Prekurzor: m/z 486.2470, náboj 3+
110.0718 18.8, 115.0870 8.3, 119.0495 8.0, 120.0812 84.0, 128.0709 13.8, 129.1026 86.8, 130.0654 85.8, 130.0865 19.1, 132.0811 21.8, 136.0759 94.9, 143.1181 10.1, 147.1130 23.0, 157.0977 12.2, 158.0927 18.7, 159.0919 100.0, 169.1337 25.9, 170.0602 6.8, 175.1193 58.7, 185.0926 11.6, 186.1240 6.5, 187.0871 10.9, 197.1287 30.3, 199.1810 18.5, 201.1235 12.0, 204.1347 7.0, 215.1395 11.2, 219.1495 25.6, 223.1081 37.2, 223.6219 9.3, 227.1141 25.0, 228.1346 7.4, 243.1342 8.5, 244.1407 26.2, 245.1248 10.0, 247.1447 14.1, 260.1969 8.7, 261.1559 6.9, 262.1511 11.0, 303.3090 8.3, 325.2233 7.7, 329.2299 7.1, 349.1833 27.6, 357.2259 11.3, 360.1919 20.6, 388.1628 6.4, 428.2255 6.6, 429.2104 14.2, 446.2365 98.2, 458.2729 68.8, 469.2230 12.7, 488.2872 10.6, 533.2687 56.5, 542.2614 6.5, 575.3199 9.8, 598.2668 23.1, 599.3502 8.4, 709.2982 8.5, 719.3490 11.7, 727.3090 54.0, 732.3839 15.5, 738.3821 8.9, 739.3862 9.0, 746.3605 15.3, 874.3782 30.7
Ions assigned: 175.1193: y1; 262.1511: y2; 349.1833: y3; 446.2365: y4; 223.6219: y4 2+; 533.2687: y5; 719.3490: y6; 575.3199: b5; 738.3821: b6; 158.0927: y1-NH3; 244.1407: y2-H2O; 245.1248: y2-NH3; 428.2255: y4-H2O; 429.2104: y4-NH3; 223.1081: a2; 325.2233: internal KPV; 360.1919: internal PVY; 488.2872: internal YKPV; 136.0759: imm(Y); 159.0919: imm(W)
Sequence: SYKPVYWSPSSR - 99%
PTMs: none | Formula: C68H97N17O19 | Bond coverage: 7 of 11 | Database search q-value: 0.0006 | Protein match: Isoleucine--tRNA ligase, mitochondrial (Iars2, Q8BIJ6) | Order not shown by the fragments: S1-V5

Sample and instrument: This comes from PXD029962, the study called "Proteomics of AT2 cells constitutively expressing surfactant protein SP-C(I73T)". Organism: Mus musculus. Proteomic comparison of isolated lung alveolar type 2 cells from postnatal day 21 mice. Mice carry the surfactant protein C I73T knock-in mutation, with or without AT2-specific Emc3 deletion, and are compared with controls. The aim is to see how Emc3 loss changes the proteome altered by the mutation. Experimental condition: strain: C57BL/6J; material: isolated lung alveolar type 2 cells; genotype: Sftpc I73T knock-in (I73T/CreERT). Proteins were digested with trypsin. Fragment spectra were generated by HCD and measured on Q Exactive HF.